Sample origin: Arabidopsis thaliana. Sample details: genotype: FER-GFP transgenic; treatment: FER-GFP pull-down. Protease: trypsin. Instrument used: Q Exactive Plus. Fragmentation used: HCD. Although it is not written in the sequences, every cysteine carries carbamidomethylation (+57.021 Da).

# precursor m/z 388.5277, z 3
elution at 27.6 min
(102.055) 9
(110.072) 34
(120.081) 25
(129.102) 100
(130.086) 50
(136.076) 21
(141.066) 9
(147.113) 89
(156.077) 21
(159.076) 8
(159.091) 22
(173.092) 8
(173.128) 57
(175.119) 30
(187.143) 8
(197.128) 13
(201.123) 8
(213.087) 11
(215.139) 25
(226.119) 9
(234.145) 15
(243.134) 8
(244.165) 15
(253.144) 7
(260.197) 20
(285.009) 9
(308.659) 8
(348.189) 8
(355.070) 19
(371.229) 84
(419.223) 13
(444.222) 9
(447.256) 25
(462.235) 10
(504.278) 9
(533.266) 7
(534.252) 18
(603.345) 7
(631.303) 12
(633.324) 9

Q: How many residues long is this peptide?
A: A total of 11 residues.

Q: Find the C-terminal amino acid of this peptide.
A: Lysine, symbol K.

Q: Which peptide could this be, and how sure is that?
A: ADKFAPDANSK
P(correct): 0.99

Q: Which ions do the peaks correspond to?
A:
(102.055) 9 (?)
(110.072) 34 (?)
(120.081) 25 (F immonium)
(129.102) 100 (y1-H2O)
(130.086) 50 (y1-NH3)
(136.076) 21 (?)
(141.066) 9 (?)
(147.113) 89 (y1)
(156.077) 21 (?)
(159.076) 8 (a2)
(159.091) 22 (?)
(173.092) 8 (?)
(173.128) 57 (?)
(175.119) 30 (?)
(187.143) 8 (?)
(197.128) 13 (?)
(201.123) 8 (?)
(213.087) 11 (?)
(215.139) 25 (?)
(226.119) 9 (?)
(234.145) 15 (y2)
(243.134) 8 (?)
(244.165) 15 (?)
(253.144) 7 (?)
(260.197) 20 (?)
(285.009) 9 (?)
(308.659) 8 (?)
(348.189) 8 (y3)
(355.070) 19 (?)
(371.229) 84 (?)
(419.223) 13 (y4)
(444.222) 9 (b4-H2O)
(447.256) 25 (?)
(462.235) 10 (b4)
(504.278) 9 (?)
(533.266) 7 (?)
(534.252) 18 (y5)
(603.345) 7 (?)
(631.303) 12 (y6)
(633.324) 9 (?)

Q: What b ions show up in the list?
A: b4.

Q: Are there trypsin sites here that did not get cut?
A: Cleavage was missed after K3, for a total of 1.

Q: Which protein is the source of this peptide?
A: Phosphoglycerate kinase 1, chloroplastic (PGK1, Q9LD57), residues 349 to 359; number of other genes with the same peptide: 4.

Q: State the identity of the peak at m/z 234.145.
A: m/z: 234.145 | Ion: y2 | Description: the last 2 residues (SK), charge 1+